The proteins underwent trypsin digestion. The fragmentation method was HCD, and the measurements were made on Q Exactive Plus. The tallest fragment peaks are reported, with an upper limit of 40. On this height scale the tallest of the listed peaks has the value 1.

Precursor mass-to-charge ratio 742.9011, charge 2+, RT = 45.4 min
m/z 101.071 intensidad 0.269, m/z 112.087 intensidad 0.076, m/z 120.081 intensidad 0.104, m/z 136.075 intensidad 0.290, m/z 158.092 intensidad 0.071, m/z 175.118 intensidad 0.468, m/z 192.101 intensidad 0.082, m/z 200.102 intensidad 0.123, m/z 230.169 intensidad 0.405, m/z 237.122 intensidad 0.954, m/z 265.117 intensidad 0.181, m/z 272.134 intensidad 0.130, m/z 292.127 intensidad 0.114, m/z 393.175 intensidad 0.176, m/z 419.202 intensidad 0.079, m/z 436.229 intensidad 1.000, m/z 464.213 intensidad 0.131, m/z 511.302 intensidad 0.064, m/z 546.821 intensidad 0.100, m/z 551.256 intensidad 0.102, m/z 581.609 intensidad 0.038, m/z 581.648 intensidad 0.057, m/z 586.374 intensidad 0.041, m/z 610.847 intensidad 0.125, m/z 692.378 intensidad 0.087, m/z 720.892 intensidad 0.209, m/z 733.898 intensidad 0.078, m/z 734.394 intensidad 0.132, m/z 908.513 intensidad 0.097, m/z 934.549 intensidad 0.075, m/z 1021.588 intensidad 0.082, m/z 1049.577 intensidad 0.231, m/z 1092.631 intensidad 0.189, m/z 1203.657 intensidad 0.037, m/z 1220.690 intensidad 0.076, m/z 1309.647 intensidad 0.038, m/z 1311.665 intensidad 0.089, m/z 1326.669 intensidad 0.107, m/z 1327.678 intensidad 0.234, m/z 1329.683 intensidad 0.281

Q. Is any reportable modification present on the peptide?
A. Yes, report a TMT 6/10/11-plex tag on K6.

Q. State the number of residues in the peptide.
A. Length: 10 residues.

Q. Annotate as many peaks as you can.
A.
175.118 y1 +R
436.229 y3 +FN
551.256 y4 +D
908.513 y5 +K(+229.16)
1021.588 y6 +I
511.302 y6 2+
1092.631 y7 +A
546.821 y7 2+
1220.690 y8 +Q
610.847 y8 2+
692.378 y9 2+ +Y
265.117 b2 +TY
393.175 b3 +Q
464.213 b4 +A
934.549 b6 +IK(+229.16)
1049.577 b7 +D
158.092 y1-NH3
272.134 y2-NH3
419.202 y3-NH3
1203.657 y8-NH3
237.122 a2
733.898 precursor-H2O 2+
734.394 precursor-NH3 2+
200.102 int QA
292.127 int YQ
586.374 int IK(+229.16)D
101.071 Q immonium
112.087 R-NH3 immonium
120.081 F immonium
136.075 Y immonium
230.169 tag ion

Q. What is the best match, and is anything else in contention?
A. TYQAIK(+229.16)DFNR
Probability: 99%

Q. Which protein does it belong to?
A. Acetyl-CoA carboxylase 1 (Acaca, Q5SWU9), residues 2025 to 2034.

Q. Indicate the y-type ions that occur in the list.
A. y1, y3, y4, y5, y6, y7, y8 and y9.